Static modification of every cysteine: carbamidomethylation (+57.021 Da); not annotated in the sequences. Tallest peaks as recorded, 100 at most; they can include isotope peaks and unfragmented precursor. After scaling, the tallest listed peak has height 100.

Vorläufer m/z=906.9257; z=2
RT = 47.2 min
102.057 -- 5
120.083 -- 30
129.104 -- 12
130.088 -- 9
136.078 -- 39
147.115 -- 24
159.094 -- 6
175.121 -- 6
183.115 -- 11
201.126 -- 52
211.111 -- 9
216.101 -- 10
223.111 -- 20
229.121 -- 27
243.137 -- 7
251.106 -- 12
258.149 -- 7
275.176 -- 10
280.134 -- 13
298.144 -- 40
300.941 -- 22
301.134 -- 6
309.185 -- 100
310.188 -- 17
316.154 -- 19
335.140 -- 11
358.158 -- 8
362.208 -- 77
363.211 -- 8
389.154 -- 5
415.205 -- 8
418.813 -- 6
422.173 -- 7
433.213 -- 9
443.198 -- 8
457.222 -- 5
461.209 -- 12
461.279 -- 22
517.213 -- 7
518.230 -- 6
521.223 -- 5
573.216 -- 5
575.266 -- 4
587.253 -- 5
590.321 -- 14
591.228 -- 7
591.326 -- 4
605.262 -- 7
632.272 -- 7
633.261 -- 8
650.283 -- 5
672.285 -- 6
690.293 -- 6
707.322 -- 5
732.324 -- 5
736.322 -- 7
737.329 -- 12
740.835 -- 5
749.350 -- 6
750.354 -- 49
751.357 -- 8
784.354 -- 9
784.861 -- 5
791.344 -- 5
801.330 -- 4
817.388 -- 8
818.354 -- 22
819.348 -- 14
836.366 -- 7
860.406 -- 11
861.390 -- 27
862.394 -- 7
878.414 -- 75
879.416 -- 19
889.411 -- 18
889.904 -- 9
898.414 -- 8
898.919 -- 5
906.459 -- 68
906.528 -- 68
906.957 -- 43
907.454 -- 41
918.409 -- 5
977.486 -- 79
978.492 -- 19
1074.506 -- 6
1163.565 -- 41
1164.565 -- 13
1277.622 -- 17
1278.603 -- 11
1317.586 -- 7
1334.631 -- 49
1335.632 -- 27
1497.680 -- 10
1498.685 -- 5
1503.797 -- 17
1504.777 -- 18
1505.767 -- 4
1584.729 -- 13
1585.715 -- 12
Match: EVSYGNWVQCEVSQK
Reliability: very high
Molecular formula: C78H117N21O27S
Calculated monoisotopic mass: 1811.8148 Da
Mass error: +12.1 ppm
Share of listed intensity explained: 61%
Bonds covered: 13 of 14
Source protein: Thioesterase (RAK27_02505, A0AAW9JLU3)
Taxon: Carnobacterium maltaromaticum
Observed mass: 1811.837 Da
What each peak is: a1 (102.057) | y1-H2O (129.104) | y1-NH3 (130.088) | immonium Y (136.078) | y1 (147.115) | immonium W (159.094) | a2 (201.126) | b2-H2O (211.111) | int. SQ (216.101) | int. SY-CO (223.111) | b2 (229.121) | int. SY (251.106) | y2-NH3 (258.149) | y2 (275.176) | b3-H2O (298.144) | int. NW (301.134) | b3 (316.154) | int. YGN (335.140) | int. GNW (358.158) | y3 (362.208) | y3 13C (363.211) | int. CEV (389.154) | int. SYGN (422.173) | int. GNWV (457.222) | b4-H2O (461.209) | y4 (461.279) | int. VQCE (517.213) | b5-H2O (518.230) | int. YGNW (521.223) | y5 (590.321) | y5 13C (591.326) | b6-H2O (632.272) | b6-NH3 (633.261) | b6 (650.283) | y12-NH3++ (740.835) | y12++ (749.350) | y6 (750.354) | y6 13C (751.357) | y13-NH3++ (784.354) | y13-NH3++ 13C (784.861) | b7-H2O (818.354) | b7 (836.366) | y7-H2O (860.406) | y7-NH3 (861.390) | y7-NH3 13C (862.394) | y7 (878.414) | y7 13C (879.416) | precursor-NH3++ (898.414) | precursor-NH3++ 13C (898.919) | b8-NH3 (918.409) | y8 (977.486) | y8 13C (978.492) | y9 (1163.565) | y9 13C (1164.565) | y10 (1277.622) | y11 (1334.631) | y11 13C (1335.632) | y13 (1584.729)

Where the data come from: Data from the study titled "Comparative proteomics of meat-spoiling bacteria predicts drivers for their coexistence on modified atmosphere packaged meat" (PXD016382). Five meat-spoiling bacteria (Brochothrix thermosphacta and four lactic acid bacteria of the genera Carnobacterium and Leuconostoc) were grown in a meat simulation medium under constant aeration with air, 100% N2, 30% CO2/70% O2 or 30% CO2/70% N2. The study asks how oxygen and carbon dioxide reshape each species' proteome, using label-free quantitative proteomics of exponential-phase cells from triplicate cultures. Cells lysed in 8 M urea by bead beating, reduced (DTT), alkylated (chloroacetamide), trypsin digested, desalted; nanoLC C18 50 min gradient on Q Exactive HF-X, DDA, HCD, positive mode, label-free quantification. Experimental condition: material: bacterial cells; medium: meat simulation medium; time: exponential growth phase. Enzyme used for proteolysis: trypsin. Instrument = Q Exactive HF-X; fragmentation = HCD.